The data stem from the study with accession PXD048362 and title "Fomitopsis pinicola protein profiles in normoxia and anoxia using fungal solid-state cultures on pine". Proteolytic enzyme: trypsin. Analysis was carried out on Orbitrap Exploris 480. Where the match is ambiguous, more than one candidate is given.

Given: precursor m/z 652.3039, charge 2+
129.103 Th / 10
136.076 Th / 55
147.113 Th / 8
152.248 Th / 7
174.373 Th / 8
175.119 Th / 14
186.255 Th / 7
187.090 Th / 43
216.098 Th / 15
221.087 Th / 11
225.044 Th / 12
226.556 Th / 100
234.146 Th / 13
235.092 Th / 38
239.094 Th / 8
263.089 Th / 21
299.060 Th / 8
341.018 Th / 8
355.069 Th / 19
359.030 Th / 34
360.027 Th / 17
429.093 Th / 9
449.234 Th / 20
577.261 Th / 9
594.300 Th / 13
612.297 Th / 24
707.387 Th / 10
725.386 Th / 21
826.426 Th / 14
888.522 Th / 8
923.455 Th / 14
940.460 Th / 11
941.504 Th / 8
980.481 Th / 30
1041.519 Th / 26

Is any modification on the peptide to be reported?
None to report.

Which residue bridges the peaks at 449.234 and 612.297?
With a residue mass of 163.063, tyrosine (Y) matches the gap of 163.063.

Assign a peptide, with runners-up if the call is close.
{"MMTNTLYSQSK": "firm, 99%"}

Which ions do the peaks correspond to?
129.103  y1-H2O
136.076  Y immonium
147.113  y1
216.098  internal-TN
234.146  y2
235.092  a2
263.089  b2
449.234  y4
594.300  y5-H2O
612.297  y5
725.386  y6
826.426  y7
923.455  y8-NH3
940.460  y8
1041.519  y9

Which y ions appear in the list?
y1, y2, y4, y5, y6, y7, y8 and y9.

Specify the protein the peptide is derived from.
NAD-binding protein (FOMPIDRAFT_75701, S8FDM6, Fomitopsis schrenkii), residues 192 to 202.

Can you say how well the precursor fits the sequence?
The theoretical m/z is 652.3047, which gives an error of -1.2 ppm.